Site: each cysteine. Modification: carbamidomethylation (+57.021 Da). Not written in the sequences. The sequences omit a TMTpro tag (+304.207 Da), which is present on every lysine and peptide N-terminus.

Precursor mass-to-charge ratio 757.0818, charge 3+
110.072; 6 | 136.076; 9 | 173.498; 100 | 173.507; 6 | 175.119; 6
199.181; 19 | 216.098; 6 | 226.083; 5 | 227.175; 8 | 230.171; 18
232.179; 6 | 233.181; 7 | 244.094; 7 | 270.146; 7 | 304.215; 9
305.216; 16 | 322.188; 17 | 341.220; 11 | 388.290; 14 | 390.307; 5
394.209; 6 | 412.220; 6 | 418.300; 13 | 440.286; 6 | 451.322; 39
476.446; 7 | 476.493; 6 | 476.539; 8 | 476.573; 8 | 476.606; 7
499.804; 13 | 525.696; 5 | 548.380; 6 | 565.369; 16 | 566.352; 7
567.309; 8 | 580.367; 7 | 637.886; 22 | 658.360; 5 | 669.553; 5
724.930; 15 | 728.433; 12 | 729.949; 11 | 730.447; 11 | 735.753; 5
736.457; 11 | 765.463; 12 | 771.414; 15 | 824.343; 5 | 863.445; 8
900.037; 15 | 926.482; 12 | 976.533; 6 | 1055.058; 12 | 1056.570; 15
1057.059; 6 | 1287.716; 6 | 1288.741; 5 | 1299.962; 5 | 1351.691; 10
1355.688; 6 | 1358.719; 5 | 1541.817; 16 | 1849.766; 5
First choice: IFYPETTDIYDRK
Assignment confidence: confident
Mods: only the fixed ones
Calculated monoisotopic mass: 2268.2287 Da
Intensity explained: 25%
Bonds covered: 7 of 12
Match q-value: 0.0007
Neutral mass: 2268.224 Da
Peak labels: y1 = 451.322, y10 = 1541.817, b2 = 565.369, tag ion = 305.216, y10^2 = 771.414, b1 = 418.300, y5^2 = 499.804, b3 = 728.433, y12^2 = 926.482, imm Y = 136.076, y2^2 = 304.215, y8^2 = 658.360, a1 = 390.307

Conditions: The sample is from Mus musculus. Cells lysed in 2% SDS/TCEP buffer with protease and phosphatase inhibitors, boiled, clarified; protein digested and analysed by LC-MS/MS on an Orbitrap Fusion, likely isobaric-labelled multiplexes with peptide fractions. Proteins were cut into peptides with trypsin. Instrument and fragmentation method: Orbitrap Fusion, HCD.